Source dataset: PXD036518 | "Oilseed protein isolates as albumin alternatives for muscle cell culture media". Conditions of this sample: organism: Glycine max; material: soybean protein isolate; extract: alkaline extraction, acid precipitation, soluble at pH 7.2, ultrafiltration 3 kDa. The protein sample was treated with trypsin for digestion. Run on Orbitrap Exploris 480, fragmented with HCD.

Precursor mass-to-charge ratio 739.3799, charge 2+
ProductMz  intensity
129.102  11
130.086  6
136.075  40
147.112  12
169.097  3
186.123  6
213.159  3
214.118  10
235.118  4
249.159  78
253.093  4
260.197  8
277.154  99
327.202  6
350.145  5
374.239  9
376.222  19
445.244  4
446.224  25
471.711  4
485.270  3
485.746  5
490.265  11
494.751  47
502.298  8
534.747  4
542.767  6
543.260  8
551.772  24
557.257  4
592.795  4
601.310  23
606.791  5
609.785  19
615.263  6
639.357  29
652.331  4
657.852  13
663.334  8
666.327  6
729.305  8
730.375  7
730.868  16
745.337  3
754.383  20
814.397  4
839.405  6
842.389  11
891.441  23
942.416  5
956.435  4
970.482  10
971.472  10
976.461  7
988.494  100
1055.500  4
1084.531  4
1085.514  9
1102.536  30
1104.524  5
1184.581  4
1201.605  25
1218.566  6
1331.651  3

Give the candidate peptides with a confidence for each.
YLVNPHDHQNLK
How sure: 99%

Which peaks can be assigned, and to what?
988.494 [y8], 277.154 [b2], 249.159 [a2], 494.751 [y8++], 136.075 [immonium Y], 1102.536 [y9], 639.357 [y5], 1201.605 [y10], 446.224 [y7++], 551.772 [y9++], 601.310 [y10++], 891.441 [y7], 754.383 [y6], 609.785 [b10++], 376.222 [b3], 730.868 [precursor-NH3++], 657.852 [y11++], 147.112 [y1], 129.102 [y1-H2O], 490.265 [b4], 971.472 [y8-NH3], 970.482 [y8-H2O], 214.118 [internal-VN], 1085.514 [y9-NH3], 374.239 [y3], 729.305 [internal-PHDHQN], 260.197 [y2], 502.298 [y4], 543.260 [y9-NH3++], 730.375 [precursor-H2O++], 976.461 [b8], 666.327 [b11++], 615.263 [internal-PHDHQ], 839.405 [b7], 130.086 [y1-NH3], 327.202 [internal-LVN], 1218.566 [b10], 542.767 [y9-H2O++], 186.123 [internal-VN-CO], 485.746 [y8-H2O++], 350.145 [internal-PHD], 1104.524 [b9], 1184.581 [y10-NH3], 235.118 [internal-PH], 1084.531 [y9-H2O], 253.093 [internal-HD], 592.795 [y10-NH3++], 1331.651 [b11], 213.159 [internal-LV], 485.270 [y4-NH3]

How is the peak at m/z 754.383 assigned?
The signal at m/z 754.383 is annotated y6: the last 6 residues (DHQNLK), charge 1+.

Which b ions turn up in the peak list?
b2, b3, b4, b7, b8, b9, b10 and b11.

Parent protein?
Beta-conglycinin beta subunit 1 (CG-4, P25974, Glycine max), residues 133 to 144 (shared; other genes: 5).

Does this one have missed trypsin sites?
No missed cleavages.